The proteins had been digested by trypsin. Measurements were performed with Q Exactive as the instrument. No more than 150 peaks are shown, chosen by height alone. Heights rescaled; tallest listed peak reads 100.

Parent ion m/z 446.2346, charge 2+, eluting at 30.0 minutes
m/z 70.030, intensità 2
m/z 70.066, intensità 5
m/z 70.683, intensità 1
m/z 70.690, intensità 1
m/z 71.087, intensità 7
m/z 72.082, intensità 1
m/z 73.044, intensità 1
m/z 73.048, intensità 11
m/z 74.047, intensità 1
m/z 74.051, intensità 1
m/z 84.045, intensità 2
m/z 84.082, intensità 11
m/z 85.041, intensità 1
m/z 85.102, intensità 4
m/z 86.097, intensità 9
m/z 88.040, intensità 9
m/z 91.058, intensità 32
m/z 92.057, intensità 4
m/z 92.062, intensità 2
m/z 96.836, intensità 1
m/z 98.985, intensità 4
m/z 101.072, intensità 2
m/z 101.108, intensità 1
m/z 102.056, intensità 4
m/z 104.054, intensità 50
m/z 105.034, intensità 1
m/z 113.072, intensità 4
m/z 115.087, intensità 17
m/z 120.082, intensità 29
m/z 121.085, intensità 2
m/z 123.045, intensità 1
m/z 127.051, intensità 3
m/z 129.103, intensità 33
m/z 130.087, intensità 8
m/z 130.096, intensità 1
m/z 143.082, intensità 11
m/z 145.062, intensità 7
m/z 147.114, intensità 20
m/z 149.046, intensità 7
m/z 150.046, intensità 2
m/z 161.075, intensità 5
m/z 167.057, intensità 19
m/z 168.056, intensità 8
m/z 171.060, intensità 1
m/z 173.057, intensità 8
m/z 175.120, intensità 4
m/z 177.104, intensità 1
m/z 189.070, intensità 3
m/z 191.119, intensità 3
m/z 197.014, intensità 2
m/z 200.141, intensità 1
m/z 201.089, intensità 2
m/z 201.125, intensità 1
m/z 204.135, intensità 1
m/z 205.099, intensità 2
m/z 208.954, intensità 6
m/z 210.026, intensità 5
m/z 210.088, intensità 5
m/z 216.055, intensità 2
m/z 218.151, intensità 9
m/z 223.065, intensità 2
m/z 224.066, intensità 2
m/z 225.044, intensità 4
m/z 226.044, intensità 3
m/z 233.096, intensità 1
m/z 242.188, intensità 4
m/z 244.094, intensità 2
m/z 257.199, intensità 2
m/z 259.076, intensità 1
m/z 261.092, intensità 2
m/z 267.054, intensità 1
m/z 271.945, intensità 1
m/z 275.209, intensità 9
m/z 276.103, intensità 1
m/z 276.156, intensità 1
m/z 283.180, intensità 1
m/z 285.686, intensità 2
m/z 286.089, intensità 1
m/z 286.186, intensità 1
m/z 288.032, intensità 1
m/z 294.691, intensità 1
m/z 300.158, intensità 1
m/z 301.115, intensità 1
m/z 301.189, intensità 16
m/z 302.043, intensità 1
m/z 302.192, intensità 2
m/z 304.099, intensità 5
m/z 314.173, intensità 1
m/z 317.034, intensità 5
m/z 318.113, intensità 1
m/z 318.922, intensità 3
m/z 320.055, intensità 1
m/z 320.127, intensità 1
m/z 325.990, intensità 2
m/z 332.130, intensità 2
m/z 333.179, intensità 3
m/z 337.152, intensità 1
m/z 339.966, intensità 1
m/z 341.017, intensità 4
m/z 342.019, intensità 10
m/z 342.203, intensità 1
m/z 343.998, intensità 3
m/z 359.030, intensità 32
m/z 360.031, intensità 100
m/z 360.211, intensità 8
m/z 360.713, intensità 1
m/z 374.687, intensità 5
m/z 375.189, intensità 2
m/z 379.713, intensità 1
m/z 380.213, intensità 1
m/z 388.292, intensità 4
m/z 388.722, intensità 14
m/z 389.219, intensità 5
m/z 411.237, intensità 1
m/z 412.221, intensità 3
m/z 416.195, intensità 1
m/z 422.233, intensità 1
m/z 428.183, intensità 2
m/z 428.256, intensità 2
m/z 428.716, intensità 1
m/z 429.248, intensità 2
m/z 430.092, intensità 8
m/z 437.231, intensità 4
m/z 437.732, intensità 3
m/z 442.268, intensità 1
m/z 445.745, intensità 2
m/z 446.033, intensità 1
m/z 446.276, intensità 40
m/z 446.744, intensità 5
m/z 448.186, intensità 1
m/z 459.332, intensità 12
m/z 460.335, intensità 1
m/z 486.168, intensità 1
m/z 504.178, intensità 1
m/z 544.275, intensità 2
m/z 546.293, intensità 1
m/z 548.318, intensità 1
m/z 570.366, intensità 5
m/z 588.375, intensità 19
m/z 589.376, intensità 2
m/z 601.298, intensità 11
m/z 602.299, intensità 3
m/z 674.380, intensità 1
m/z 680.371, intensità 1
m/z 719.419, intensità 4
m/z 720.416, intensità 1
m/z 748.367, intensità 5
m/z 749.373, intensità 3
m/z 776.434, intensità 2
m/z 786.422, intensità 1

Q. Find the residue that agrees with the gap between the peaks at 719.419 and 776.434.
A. The difference is 57.015, which corresponds to glycine (G), residue mass 57.021.

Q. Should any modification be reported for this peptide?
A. No, none.

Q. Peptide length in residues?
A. 8 residues.

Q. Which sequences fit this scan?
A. DGMEALKK, 99%

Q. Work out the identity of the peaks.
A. 84.045 is E-H2O immonium, 84.082 is K-NH3 immonium, 86.097 is L/I immonium, 88.040 is a1+, 101.108 is K immonium, 102.056 is E immonium, 104.054 is M immonium, 129.103 is y1-H2O+, 130.087 is y1-NH3+, 145.062 is a2+, 147.114 is y1+, 173.057 is b2+, 257.199 is y2-H2O+, 275.209 is y2+, 276.103 is a3+, 285.686 is y5-H2O++, 286.089 is b3-H2O+, 286.186 is y5-H2O++ M+1, 294.691 is y5++, 304.099 is b3+, 314.173 is int EAL, 318.113 is int GME, 332.130 is int MEA, 360.211 is y6++, 360.713 is y6++ M+1, 379.713 is y7-H2O++, 380.213 is y7-NH3++, 388.292 is y3+, 388.722 is y7++, 389.219 is y7++ M+1, 437.231 is parent-H2O++, 437.732 is parent-H2O++ M+1, 442.268 is int EALK, 459.332 is y4+, 460.335 is y4+ M+1, 486.168 is b5-H2O+, 504.178 is b5+, 570.366 is y5-H2O+, 588.375 is y5+, 589.376 is y5+ M+1, 719.419 is y6+, 720.416 is y6+ M+1, 776.434 is y7+

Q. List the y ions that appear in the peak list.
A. y1, y2, y3, y4, y5, y6 and y7.

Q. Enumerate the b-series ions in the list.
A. b2, b3 and b5.

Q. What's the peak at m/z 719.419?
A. Assignment for m/z 719.419: y6+, i.e. the last 6 residues (MEALKK), charge 1+.

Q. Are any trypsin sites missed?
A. 1 left uncut: after K7.